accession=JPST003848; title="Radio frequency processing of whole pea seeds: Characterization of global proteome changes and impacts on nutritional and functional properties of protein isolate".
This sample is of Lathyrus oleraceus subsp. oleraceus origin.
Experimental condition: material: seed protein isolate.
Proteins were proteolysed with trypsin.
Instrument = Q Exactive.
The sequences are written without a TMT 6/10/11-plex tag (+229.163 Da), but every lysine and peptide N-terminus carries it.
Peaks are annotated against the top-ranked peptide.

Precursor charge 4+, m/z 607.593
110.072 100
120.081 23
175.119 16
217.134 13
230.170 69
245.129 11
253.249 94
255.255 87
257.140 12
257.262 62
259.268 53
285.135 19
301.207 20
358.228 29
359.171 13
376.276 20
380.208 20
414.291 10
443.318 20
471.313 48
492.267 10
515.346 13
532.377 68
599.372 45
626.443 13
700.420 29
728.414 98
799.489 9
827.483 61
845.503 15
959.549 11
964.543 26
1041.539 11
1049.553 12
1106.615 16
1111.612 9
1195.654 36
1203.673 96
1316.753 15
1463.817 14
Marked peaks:
175.119,y1 +R
532.377,y2 +K
845.503,y5 +PTD
959.549,y6 +N
1106.615,y7 +F
1203.673,y8 +P
1316.753,y9 +L
1463.817,y10 +F
301.207,b1 +A
358.228,b2 +G
471.313,b3 +I
599.372,b4 +Q
728.414,b5 +E
827.483,b6 +V
964.543,b7 +H
1111.612,b8 +F
515.346,y2-NH3
443.318,a3
700.420,a5
799.489,a6
217.134,internal PF-CO
245.129,internal PF
257.140,internal HF-CO
285.135,internal HF
359.171,internal PFN
110.072,immonium H
120.081,immonium F
230.170,whole tag
What it could be: {"AGIQEVHFLPFNPTDKR": "99%"}
Modified residues: only the fixed ones
Formula: C106[13C]8H177N27[15N]2O29
Calculated mass: 2426.3476 Da
Bond coverage: 14 of 16
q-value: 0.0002
From protein: Plasma membrane ATPase (KIW84_041738, A0A9D4X9E1)
Order not shown by the fragments: P13-D15